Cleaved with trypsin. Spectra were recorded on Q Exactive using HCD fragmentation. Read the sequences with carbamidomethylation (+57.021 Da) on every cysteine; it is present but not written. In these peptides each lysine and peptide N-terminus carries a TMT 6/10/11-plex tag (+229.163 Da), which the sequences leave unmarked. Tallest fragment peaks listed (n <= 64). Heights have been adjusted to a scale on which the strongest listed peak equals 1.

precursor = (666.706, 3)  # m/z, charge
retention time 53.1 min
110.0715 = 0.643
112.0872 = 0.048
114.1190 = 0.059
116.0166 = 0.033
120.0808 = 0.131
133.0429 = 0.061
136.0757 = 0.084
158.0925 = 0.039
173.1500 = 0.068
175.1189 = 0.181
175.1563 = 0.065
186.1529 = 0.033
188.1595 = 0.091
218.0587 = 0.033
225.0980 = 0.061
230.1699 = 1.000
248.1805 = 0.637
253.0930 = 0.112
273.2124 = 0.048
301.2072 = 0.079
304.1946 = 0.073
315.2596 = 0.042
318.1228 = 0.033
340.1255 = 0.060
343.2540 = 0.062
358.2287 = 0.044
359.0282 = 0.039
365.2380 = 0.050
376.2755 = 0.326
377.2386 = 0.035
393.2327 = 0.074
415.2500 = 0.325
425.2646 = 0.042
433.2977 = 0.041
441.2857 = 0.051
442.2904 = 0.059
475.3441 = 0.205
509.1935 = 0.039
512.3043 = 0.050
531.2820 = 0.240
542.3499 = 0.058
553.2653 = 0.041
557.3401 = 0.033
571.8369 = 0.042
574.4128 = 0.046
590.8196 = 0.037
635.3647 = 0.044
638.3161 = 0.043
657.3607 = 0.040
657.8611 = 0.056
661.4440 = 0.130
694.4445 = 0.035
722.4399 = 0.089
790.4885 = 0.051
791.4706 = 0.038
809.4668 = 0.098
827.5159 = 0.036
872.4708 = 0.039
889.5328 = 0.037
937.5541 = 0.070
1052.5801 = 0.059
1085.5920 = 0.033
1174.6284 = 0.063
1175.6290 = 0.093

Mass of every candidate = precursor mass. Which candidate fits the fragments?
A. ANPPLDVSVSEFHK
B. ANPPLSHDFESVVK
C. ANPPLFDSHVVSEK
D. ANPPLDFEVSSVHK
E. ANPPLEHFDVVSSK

Answer B: ANPPLSHDFESVVK.

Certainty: almost certain
Explained peaks: tag ion 230.1699, Imm-H 110.0715, y_1 376.2755, b_2 415.2500, b_8 2+ 531.2820, y_2 475.3441, Imm-F 120.0808, y_4 661.4440, b_6 809.4668, b_5 722.4399, b_1 301.2072, y_6 937.5541, int. SHD 340.1255, y_7 1052.5801, y_5 790.4885, b_3 512.3043, a_1 273.2124, y_3 574.4128, a_5 694.4445